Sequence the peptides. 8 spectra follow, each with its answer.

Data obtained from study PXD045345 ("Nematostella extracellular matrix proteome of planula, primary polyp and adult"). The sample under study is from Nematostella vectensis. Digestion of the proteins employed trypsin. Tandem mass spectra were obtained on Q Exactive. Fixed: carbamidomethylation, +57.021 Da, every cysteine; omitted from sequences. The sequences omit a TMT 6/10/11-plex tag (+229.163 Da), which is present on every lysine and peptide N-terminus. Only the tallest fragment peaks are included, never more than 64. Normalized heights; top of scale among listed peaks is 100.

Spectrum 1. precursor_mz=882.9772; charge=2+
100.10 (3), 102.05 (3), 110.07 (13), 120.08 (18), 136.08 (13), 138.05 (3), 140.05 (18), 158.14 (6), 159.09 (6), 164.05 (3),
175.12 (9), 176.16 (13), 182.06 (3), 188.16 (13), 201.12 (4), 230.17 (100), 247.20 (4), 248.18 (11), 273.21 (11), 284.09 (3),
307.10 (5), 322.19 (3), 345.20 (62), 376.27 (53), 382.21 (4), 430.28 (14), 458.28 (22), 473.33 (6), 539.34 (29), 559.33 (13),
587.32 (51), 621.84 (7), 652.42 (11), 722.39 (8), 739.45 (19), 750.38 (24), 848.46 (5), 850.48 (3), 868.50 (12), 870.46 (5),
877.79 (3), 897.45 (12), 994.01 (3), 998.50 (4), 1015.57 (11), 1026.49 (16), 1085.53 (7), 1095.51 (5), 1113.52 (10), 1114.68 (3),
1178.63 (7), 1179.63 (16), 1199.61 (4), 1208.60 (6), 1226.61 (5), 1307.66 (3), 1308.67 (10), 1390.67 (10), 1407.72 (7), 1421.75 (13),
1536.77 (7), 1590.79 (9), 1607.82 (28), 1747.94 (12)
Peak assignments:
* 376.27 = y1 +K
* 539.34 = y2 +Y
* 652.42 = y3 +L
* 739.45 = y4 +S
* 868.50 = y5 +E
* 1015.57 = y6 +F
* 1178.63 = y7 +Y
* 1307.66 = y8 +E
* 345.20 = b1 +D
* 458.28 = b2 +L
* 587.32 = b3 +E
* 750.38 = b4 +Y
* 897.45 = b5 +F
* 1026.49 = b6 +E
* 1113.52 = b7 +S
* 1226.61 = b8 +L
* 850.48 = y5-H2O
* 1095.51 = b7-H2O
* 1208.60 = b8-H2O
* 430.28 = a2
* 559.33 = a3
* 722.39 = a4
* 998.50 = a6
* 1085.53 = a7
* 201.12 = int(SL)
* 102.05 = imm E
* 120.08 = imm F
* 136.08 = imm Y
* 230.17 = cleaved tag
Possible peptides:
- DLEYFESLYK, very high

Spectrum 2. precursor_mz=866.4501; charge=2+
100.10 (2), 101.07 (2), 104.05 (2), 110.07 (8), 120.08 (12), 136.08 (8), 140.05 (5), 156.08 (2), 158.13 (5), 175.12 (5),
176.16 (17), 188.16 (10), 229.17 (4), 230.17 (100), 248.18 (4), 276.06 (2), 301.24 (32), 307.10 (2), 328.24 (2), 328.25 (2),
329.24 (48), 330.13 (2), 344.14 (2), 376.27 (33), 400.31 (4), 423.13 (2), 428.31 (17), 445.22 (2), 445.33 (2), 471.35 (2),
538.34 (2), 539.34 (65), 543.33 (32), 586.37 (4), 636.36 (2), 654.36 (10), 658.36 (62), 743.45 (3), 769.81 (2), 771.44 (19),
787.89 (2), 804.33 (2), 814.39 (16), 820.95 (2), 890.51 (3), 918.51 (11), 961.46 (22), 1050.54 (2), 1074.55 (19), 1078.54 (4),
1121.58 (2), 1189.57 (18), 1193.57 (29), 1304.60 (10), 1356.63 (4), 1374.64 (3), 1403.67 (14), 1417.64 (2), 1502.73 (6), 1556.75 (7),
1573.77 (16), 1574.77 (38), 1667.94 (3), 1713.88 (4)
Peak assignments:
* 376.27 = y1 +K
* 539.34 = y2 +Y
* 654.36 = y3 +D
* 814.39 = y4 +C
* 961.46 = y5 +F
* 1074.55 = y6 +I
* 1189.57 = y7 +D
* 1304.60 = y8 +D
* 1403.67 = y9 +V
* 329.24 = b1 +V
* 428.31 = b2 +V
* 543.33 = b3 +D
* 658.36 = b4 +D
* 771.44 = b5 +I
* 918.51 = b6 +F
* 1078.54 = b7 +C
* 1193.57 = b8 +D
* 1356.63 = b9 +Y
* 636.36 = y3-H2O
* 301.24 = a1
* 400.31 = a2
* 743.45 = a5
* 890.51 = a6
* 1050.54 = a7
* 276.06 = int(CD)
* 330.13 = int(VDD)
* 344.14 = int(DDI)
* 423.13 = int(FCD)
* 120.08 = imm F
* 136.08 = imm Y
* 230.17 = cleaved tag
Possible peptides:
- VVDDIFCDYK, high

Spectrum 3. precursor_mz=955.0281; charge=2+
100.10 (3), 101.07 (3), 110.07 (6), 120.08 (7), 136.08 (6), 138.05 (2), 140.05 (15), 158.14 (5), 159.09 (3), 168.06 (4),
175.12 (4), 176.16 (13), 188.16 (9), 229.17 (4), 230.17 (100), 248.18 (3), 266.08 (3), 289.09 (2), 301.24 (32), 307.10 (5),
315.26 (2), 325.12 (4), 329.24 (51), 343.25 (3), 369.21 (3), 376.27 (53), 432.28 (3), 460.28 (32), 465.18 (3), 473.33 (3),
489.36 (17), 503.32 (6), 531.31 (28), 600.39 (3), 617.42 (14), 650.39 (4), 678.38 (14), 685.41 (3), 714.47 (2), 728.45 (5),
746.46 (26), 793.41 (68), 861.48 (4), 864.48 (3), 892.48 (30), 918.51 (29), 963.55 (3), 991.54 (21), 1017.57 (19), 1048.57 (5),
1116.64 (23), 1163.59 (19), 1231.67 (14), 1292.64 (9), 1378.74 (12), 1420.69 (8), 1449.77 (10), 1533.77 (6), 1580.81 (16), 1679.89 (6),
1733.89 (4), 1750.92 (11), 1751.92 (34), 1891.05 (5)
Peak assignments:
* 376.27 = y1 +K
* 489.36 = y2 +I
* 617.42 = y3 +Q
* 746.46 = y4 +E
* 861.48 = y5 +D
* 918.51 = y6 +G
* 1017.57 = y7 +V
* 1116.64 = y8 +V
* 1231.67 = y9 +D
* 1378.74 = y10 +F
* 1449.77 = y11 +A
* 1580.81 = y12 +M
* 329.24 = b1 +V
* 460.28 = b2 +M
* 531.31 = b3 +A
* 678.38 = b4 +F
* 793.41 = b5 +D
* 892.48 = b6 +V
* 991.54 = b7 +V
* 1048.57 = b8 +G
* 1163.59 = b9 +D
* 1292.64 = b10 +E
* 1420.69 = b11 +Q
* 1533.77 = b12 +I
* 600.39 = y3-NH3
* 728.45 = y4-H2O
* 301.24 = a1
* 432.28 = a2
* 503.32 = a3
* 650.39 = a4
* 864.48 = a6
* 963.55 = a7
* 465.18 = int(MAFD)
* 101.07 = imm Q
* 120.08 = imm F
* 230.17 = cleaved tag
Possible peptides:
- VMAFDVVGDEQIK, very high

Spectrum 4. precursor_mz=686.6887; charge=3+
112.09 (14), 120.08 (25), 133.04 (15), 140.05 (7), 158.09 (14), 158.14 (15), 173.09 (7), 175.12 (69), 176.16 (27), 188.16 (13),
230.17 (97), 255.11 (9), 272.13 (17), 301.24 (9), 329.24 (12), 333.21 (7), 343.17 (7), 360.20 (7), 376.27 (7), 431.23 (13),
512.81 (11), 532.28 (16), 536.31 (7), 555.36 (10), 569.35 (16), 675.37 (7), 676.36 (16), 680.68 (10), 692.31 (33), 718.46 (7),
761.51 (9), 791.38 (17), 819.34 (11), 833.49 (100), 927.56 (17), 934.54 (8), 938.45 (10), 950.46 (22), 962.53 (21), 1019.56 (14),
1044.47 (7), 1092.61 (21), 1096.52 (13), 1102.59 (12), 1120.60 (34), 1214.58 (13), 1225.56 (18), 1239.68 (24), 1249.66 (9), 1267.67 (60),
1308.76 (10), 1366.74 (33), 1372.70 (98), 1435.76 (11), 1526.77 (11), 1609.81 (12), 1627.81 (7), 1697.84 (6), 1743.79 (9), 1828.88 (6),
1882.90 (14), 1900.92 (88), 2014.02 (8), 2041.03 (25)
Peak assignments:
* 175.12 = y1 +R
* 360.20 = y3 +AN
* 431.23 = y4 +A
* 532.28 = y5 +T
* 692.31 = y6 +C
* 791.38 = y7 +V
* 938.45 = y8 +F
* 1096.52 = y10 +GT
* 1225.56 = y11 +E
* 1697.84 = y13 +KD
* 718.46 = b2 +MK
* 833.49 = b3 +D
* 962.53 = b4 +E
* 1019.56 = b5 +G
* 1120.60 = b6 +T
* 1267.67 = b7 +F
* 1366.74 = b8 +V
* 1526.77 = b9 +C
* 1627.81 = b10 +T
* 158.09 = y1-NH3
* 272.13 = y2-NH3
* 343.17 = y3-NH3
* 1102.59 = b6-H2O
* 1249.66 = b7-H2O
* 1609.81 = b10-H2O
* 333.21 = a1
* 934.54 = a4
* 1092.61 = a6
* 1239.68 = a7
* 680.68 = precursor-H2O^3
* 173.09 = int(TA)
* 112.09 = imm R-NH3
* 120.08 = imm F
* 133.04 = imm C(cam)
* 230.17 = cleaved tag
Possible peptides:
- MKDEGTFVCTAANR, very high

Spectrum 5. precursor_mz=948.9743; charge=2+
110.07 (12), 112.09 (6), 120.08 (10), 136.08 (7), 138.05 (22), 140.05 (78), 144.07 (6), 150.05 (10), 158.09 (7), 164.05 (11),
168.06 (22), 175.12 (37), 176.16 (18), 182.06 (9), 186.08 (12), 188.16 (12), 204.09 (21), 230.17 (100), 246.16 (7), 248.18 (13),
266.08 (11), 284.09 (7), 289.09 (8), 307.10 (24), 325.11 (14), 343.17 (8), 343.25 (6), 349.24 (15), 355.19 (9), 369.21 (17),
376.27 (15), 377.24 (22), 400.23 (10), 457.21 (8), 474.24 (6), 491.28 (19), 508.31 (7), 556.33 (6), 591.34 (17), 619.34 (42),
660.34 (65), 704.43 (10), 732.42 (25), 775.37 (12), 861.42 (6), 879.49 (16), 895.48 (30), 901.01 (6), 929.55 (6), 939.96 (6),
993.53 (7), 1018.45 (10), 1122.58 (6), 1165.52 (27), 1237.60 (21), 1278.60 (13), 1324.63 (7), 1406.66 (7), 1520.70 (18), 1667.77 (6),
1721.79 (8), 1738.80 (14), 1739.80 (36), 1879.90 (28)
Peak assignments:
* 175.12 = y1 +R
* 246.16 = y2 +A
* 474.24 = y4 +NN
* 660.34 = y6 +SV
* 775.37 = y7 +D
* 1018.45 = y9 +NE
* 1165.52 = y10 +F
* 1278.60 = y11 +I
* 1406.66 = y12 +Q
* 1520.70 = y13 +N
* 377.24 = b1 +F
* 491.28 = b2 +N
* 619.34 = b3 +Q
* 732.42 = b4 +I
* 879.49 = b5 +F
* 993.53 = b6 +N
* 1122.58 = b7 +E
* 1237.60 = b8 +D
* 1324.63 = b9 +S
* 158.09 = y1-NH3
* 343.17 = y3-NH3
* 457.21 = y4-NH3
* 349.24 = a1
* 591.34 = a3
* 704.43 = a4
* 939.96 = precursor-H2O^2
* 112.09 = imm R-NH3
* 120.08 = imm F
* 230.17 = cleaved tag
Possible peptides:
- FNQIFNEDSVNNAR, very high

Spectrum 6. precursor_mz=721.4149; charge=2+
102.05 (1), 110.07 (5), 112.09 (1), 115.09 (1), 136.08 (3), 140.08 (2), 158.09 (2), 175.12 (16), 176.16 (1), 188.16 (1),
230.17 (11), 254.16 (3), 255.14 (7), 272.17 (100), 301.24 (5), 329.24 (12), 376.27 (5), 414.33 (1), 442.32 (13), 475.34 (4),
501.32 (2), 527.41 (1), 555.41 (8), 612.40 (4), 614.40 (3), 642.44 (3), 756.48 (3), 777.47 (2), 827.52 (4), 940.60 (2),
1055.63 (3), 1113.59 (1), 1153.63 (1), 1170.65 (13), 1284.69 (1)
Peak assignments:
* 175.12 = y1 +R
* 272.17 = y2 +P
* 1113.59 = y10
* 329.24 = b1 +V
* 442.32 = b2 +L
* 555.41 = b3 +I
* 642.44 = b4 +S
* 756.48 = b5 +N
* 827.52 = b6 +A
* 940.60 = b7 +L
* 1055.63 = b8 +D
* 1170.65 = b9 +D
* 158.09 = y1-NH3
* 254.16 = y2-H2O
* 255.14 = y2-NH3
* 1153.63 = b9-NH3
* 301.24 = a1
* 414.33 = a2
* 527.41 = a3
* 112.09 = imm R-NH3
* 230.17 = cleaved tag
Possible peptides:
- VLISNALDDPR, very high

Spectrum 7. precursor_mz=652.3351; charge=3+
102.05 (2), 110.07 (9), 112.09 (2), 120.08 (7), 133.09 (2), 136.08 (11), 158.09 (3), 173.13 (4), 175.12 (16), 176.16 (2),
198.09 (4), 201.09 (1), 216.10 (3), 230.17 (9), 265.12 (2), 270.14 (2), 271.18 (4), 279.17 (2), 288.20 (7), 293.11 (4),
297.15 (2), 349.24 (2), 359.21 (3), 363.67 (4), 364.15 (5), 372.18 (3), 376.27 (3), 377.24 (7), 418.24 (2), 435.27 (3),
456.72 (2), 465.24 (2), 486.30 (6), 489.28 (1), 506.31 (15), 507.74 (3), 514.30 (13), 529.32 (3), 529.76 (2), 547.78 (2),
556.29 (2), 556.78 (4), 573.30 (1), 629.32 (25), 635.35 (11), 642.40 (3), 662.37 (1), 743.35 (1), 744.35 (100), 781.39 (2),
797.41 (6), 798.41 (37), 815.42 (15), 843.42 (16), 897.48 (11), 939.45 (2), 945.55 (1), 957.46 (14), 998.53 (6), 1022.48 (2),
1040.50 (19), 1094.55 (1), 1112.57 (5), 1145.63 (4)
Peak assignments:
* 175.12 = y1 +R
* 288.20 = y2 +L
* 435.27 = y3 +F
* 506.31 = y4 +A
* 635.35 = y5 +E
* 798.41 = y6 +Y
* 897.48 = y7 +V
* 998.53 = y8 +T
* 1112.57 = y9 +N
* 377.24 = b1 +F
* 514.30 = b2 +H
* 629.32 = b3 +D
* 744.35 = b4 +D
* 843.42 = b5 +V
* 957.46 = b6 +N
* 529.76 = b7^2 +T
* 158.09 = y1-NH3
* 271.18 = y2-NH3
* 418.24 = y3-NH3
* 489.28 = y4-NH3
* 781.39 = y6-NH3
* 1094.55 = y9-H2O
* 547.78 = y9-H2O^2
* 363.67 = b4-H2O^2
* 939.45 = b6-H2O
* 1040.50 = b7-H2O
* 349.24 = a1
* 486.30 = a2
* 815.42 = a5
* 198.09 = int(NT-H2O)
* 201.09 = int(EA)
* 216.10 = int(NT)
* 265.12 = int(YE-CO)
* 293.11 = int(YE)
* 364.15 = int(YEA)
* 102.05 = imm E
* 110.07 = imm H
* 112.09 = imm R-NH3
* 120.08 = imm F
* 136.08 = imm Y
* 230.17 = cleaved tag
Possible peptides:
- FHDDVNTVYEAFLR, very high

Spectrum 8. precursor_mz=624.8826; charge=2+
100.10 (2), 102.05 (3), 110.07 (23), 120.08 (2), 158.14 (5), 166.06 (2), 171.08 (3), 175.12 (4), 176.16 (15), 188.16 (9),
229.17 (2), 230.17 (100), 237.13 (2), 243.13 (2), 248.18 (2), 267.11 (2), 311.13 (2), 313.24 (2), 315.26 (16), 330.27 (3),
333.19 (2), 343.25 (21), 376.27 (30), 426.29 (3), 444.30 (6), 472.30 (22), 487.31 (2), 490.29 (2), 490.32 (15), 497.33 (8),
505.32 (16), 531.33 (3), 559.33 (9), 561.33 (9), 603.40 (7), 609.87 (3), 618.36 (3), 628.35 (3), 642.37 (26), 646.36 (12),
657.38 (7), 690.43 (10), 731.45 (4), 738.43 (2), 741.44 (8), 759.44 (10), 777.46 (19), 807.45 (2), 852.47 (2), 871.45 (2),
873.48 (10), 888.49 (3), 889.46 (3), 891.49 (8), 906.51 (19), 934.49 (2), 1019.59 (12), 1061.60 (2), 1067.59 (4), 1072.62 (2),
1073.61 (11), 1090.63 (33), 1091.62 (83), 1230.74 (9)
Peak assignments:
* 376.27 = y1 +K
* 490.32 = y2 +N
* 603.40 = y3 +L
* 690.43 = y4 +S
* 777.46 = y5 +S
* 906.51 = y6 +E
* 343.25 = b1 +L
* 472.30 = b2 +E
* 559.33 = b3 +S
* 646.36 = b4 +S
* 759.44 = b5 +L
* 873.48 = b6 +N
* 888.49 = y6-H2O
* 628.35 = b4-H2O
* 315.26 = a1
* 444.30 = a2
* 531.33 = a3
* 618.36 = a4
* 731.45 = a5
* 102.05 = imm E
* 230.17 = cleaved tag
Possible peptides:
- LESSLNK, very high